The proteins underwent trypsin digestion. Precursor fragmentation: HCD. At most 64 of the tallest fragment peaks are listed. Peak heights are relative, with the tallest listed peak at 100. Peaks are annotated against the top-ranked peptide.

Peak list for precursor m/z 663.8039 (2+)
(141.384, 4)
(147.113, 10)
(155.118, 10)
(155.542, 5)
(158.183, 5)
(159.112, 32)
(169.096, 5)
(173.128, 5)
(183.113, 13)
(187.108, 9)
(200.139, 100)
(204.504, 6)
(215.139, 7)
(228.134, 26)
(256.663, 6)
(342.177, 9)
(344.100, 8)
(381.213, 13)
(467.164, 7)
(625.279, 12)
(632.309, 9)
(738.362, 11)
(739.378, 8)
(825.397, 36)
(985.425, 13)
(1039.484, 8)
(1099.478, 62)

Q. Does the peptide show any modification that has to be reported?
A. Yes, namely carbamidomethylation on C4.

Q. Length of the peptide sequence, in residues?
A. 11 residues in total.

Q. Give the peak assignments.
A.
| m/z | ion |
|---|---|
| 200.139 | a2 |
| 1099.478 | y9 |
| 825.397 | y7 |
| 228.134 | b2 |
| 985.425 | y8 |
| 381.213 | y3 |
| 625.279 | y5 |
| 738.362 | y6 |
| 147.113 | y1 |
| 342.177 | b3 |

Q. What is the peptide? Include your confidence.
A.
  NINC[Carbamidomethyl]SIDESFK 0.99